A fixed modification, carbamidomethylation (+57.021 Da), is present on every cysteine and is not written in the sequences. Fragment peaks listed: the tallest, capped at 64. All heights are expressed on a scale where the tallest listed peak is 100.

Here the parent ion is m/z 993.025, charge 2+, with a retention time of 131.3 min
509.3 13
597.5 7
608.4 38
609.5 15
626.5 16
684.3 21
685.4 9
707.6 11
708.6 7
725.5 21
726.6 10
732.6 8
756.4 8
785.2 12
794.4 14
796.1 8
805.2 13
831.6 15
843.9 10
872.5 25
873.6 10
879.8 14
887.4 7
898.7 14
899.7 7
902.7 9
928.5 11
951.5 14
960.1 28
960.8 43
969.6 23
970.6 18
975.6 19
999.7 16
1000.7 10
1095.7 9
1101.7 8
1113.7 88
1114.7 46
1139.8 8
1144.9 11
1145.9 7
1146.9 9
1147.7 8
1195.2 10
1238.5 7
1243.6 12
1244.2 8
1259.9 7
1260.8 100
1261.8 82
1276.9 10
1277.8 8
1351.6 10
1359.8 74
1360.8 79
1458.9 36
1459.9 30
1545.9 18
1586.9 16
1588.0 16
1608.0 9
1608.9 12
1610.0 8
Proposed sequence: EGIVQVVFNPAFSEEALK(+8.01)
Confidence: 99%
Calculated mass: 1984.0397 Da | Cleavages seen: 10 of 17 | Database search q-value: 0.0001 | Organism: Staphylococcus aureus | Precursor neutral mass: 1984.035 Da | Order not fixed by the main ion series: G2-V4, F12-S13, E14-K18
Labelled peaks:
y5 597.5
y7 831.6
y8 902.7
y9 999.7
y10 1113.7
y11 1260.8
y12 1359.8
y13 1458.9
y14 1586.9
y17++ 928.5
b6 626.5
b7 725.5
y10-H2O 1095.7
y14-H2O++ 785.2
b6-H2O 608.4
b7-H2O 707.6
b9-NH3 969.6
b7 iso1 726.6
b9-NH3 iso1 970.6
y9 iso1 1000.7
y10 iso1 1114.7
y11 iso1 1261.8
y13 iso1 1459.9
y14 iso1 1588.0

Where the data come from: The sample comes from Staphylococcus aureus subsp. aureus str. Newman. Enzymatic digestion was performed using trypsin. Tandem mass spectra were obtained by CID. Expect fragment mass errors of up to 0.5 m/z.